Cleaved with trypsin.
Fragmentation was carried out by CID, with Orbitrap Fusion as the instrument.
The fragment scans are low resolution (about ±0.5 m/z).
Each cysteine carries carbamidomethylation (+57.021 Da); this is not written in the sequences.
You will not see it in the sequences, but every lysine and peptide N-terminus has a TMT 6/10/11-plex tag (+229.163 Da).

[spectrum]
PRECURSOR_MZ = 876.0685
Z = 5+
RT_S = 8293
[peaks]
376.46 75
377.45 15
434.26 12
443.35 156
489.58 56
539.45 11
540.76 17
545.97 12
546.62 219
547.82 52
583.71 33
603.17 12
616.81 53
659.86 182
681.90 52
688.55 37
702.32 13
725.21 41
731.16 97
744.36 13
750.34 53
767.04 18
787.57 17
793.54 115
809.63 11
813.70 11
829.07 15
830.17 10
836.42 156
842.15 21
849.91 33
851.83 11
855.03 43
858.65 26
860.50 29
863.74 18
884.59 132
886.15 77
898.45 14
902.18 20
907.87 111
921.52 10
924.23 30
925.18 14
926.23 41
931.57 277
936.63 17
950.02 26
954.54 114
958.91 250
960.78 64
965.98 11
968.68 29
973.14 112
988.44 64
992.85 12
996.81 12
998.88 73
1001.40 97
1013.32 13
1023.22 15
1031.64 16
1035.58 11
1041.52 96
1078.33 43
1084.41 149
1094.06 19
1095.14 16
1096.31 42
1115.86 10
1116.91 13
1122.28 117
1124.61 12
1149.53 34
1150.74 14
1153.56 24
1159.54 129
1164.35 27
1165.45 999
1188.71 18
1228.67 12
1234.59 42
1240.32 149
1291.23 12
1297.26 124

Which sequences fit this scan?
RKPPVPLDWAEVQSQGEETNASDQQNEPQLGLK [confident]

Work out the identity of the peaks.
376.46: y1 +K
489.58: y2 +L
546.62: y3 +G
659.86: y4 +L
884.59: y6 +PQ
793.54: y12++
886.15: y14++ +NA
1001.40: y16++ +ET
924.23: b12++
988.44: b13++ +Q
907.87: b20+++
931.57: b21+++ +A
1041.52: b24+++ +SDQ
1122.28: b26+++ +QN
1240.32: b29+++ +EPQ
377.45: y1 isotope

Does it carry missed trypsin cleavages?
1 left uncut: after R1.

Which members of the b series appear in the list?
b12, b13, b20, b21, b24, b26 and b29.

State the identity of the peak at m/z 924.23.
m/z 924.23 corresponds to b12++, i.e. the first 12 residues (RKPPVPLDWAEV), charge 2+.